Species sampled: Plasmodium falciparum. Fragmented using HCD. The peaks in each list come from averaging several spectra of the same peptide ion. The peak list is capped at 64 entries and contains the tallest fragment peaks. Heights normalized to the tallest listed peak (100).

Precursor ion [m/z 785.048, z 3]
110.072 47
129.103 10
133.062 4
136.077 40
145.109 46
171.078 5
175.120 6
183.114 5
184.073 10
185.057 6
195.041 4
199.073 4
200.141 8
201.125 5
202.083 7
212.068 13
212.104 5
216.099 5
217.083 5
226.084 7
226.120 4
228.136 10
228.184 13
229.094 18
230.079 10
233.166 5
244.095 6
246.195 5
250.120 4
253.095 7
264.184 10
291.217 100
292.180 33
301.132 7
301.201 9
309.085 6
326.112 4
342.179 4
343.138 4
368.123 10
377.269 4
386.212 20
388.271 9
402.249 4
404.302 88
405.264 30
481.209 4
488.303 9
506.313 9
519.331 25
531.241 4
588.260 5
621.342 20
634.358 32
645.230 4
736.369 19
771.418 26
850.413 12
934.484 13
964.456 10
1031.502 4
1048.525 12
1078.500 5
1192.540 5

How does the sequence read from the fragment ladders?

The precursor ion (m/z 785.048, charge 3+) has a neutral mass of 2352.122 Da.

From a start of water plus a proton (19.018), the y ions read from the C-terminal end:
y1 291.217: +272.199 = K(+144.10)
y2 404.302: +113.085 = L/I
y3 519.331: +115.029 = D
y4 634.358: +115.027 = D
y5 771.418: +137.060 = H
y6 934.484: +163.066 = Y
y7 1048.525: +114.041 = N
Subtracting the last y ion from MH+: 1304.60 = a gap, not read here

The b ions, taken from the N-terminus, build up from a proton (1.007):
b1 292.180: +291.173 = F with the terminal +144.10
b2 405.264: +113.084 = L/I
b3 506.313: +101.049 = T
b4 621.342: +115.029 = D
b5 736.369: +115.027 = D
b6 850.413: +114.044 = N
b7 964.456: +114.043 = N
b8 1078.500: +114.044 = N
b9 1192.540: +114.040 = N

Between the cleavages of b 1192.540 and y 1048.525, by the precursor mass: 113.07 = L/I

Peptide: [+144.1021]-FITDDNNNNLNYHDDIK[+144.1021] | calculated mass: 2352.123 Da. The masses do not tell L from I, so that choice is not read from the ladders.

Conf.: near certain, 99%
Marked peaks: Imm-H (110.07), Imm-Y (136.08), cleaved tag (145.11), int TD-H2O (199.07), int NL-CO (200.14), int DN-CO (202.08), int TD (217.08), int NL (228.14), int NN (229.09), int DN (230.08), int HD (253.10), a1 (264.18), y1 (291.22), b1 (292.18), int YH (301.13), int NNL (342.18), int NNN (343.14), int HDD (368.12), a2 (377.27), y5^2 (386.21), y2 (404.30), b2 (405.26), int HDDI (481.21), b3-H2O (488.30), b3 (506.31), y3 (519.33), b4 (621.34), y4 (634.36), b5 (736.37), y5 (771.42), b6 (850.41), y6 (934.48), b7 (964.46), y7 (1048.53), b8 (1078.50), b9 (1192.54)